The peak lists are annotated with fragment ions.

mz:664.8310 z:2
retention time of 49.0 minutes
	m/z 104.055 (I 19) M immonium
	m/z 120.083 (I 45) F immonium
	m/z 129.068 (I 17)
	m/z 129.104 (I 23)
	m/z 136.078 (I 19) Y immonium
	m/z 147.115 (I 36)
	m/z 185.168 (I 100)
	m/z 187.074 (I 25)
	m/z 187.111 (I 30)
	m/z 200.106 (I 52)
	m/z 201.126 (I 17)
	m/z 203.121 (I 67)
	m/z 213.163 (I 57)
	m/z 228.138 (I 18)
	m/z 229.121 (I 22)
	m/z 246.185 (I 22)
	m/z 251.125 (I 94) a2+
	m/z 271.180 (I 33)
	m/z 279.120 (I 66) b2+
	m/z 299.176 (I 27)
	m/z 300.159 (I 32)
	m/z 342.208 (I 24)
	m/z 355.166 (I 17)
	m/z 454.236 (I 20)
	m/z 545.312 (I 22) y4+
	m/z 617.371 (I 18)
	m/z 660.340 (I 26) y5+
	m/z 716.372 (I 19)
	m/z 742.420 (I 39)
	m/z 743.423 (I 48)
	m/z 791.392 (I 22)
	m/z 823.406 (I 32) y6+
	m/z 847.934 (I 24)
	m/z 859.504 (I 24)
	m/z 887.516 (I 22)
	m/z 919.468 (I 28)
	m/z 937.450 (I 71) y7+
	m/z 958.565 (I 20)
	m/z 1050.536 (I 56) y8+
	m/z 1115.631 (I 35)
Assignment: FMINYDEIQR
Probability correct: 0.99
Runners-up: none close
Modified residues: none; Monoisotopic mass: 1327.6231 Da; Precursor error: +18.3 ppm; Bond coverage: 5 of 9; Organism: Brochothrix thermosphacta; Observed mass: 1327.647 Da; Residues whose order the peaks leave open: F1-M2, E7-R10

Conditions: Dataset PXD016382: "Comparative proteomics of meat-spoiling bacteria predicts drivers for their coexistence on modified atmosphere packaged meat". Sample details: material: bacterial cells; medium: meat simulation medium; time: exponential growth phase. For digestion, trypsin was used. Instrument used: Q Exactive HF-X. Fragmentation used: HCD.